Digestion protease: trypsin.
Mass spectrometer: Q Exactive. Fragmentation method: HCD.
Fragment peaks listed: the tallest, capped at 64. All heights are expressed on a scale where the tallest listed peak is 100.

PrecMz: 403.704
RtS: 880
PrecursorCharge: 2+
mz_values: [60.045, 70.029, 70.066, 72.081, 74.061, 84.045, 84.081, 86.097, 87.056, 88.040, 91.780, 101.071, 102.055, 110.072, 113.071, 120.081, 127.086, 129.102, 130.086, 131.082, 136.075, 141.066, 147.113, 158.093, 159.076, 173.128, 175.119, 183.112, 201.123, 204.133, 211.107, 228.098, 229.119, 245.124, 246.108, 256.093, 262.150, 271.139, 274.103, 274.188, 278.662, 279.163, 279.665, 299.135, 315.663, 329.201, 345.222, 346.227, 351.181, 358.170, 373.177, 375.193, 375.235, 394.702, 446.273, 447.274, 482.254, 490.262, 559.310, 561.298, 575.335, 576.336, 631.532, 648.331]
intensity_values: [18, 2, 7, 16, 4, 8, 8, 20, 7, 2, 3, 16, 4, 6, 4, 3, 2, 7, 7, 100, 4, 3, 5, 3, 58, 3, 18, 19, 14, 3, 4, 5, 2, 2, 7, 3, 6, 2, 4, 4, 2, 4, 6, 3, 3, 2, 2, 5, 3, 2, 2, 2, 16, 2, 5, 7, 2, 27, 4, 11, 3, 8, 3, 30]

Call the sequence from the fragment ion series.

Precursor m/z 403.704 at 2+ works out to 805.393 Da neutral mass.

y ladder (C-terminus first), start = water + proton (19.018):
y1 175.119: +156.101 = R
y2 262.150: +87.031 = S
y3 375.235: +113.085 = L/I
y4 490.262: +115.027 = D
y5 561.298: +71.036 = A
y6 648.331: +87.033 = S
Difference between MH+ and the last y ion: 158.07 = a gap that fits A + S, or G + T (order open)

The b ladder begins at 1.007 (a proton) and is read from the N-terminus:
b2 159.076: +158.069 = a gap that fits A + S, or G + T (order open)
b3 246.108: +87.032 = S

So far the sequence reads {158.069}SADLSR, with masses in place of the unread parts. Leu and Ile weigh the same, so both are written L.

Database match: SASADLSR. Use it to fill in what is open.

SA accounts for the 158.069 gap (calc. 158.069).
Its calculated mass is 805.393 Da, and the precursor gives 805.393.

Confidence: very strong
Explained peaks:
  175.119 y1
  262.150 y2
  375.235 y3
  490.262 y4
  561.298 y5
  648.331 y6
  159.076 b2
  246.108 b3
  158.093 y1-NH3
  245.124 y2-NH3
  315.663 y6-H2O^2
  351.181 y7-H2O^2
  141.066 b2-H2O
  228.098 b3-H2O
  299.135 b4-H2O
  60.045 a1
  131.082 a2
  394.702 parent-H2O^2
  173.128 internal LS-CO
  183.112 internal LS-H2O
  201.123 internal LS
  229.119 internal DL
  256.093 internal SAD-H2O
  274.103 internal SAD
  86.097 immonium L/I
  88.040 immonium D